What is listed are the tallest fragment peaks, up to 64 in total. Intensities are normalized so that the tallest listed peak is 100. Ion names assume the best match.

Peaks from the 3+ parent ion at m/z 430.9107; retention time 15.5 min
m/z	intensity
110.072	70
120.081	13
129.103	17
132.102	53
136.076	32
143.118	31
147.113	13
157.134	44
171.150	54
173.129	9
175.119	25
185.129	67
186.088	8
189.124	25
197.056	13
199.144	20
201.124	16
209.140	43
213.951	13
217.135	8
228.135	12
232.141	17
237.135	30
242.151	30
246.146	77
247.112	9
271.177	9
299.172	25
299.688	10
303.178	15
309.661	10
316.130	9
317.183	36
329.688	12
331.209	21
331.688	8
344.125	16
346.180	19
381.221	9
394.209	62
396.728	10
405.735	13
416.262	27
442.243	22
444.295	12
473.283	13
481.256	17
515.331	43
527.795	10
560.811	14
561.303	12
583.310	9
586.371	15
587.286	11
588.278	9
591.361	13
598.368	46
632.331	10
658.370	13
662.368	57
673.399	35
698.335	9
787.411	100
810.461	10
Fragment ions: y1 (175.12) | y4 (473.28) | y5 (586.37) | y6 (673.40) | y7 (810.46) | y7^2 (405.74) | y9^2 (527.80) | b2 (237.14) | b4 (481.26) | b5^2 (309.66) | y7-H2O^2 (396.73) | a2 (209.14) | int. QAV (299.17) | Imm-H (110.07) | Imm-F (120.08)
Proposed peptide: HVPFHSLQAVR 90%
Molecular formula: C59H91N19O14 | Bonds covered: 6 of 10 | Precursor neutral mass: 1289.710 Da | Specificity: one end was not made by the enzyme

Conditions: Source organism: Danio rerio. Recorded for this sample: material: gastrointestinal tract. Digestion was done with trypsin. Instrument: Q Exactive HF; fragmentation: HCD.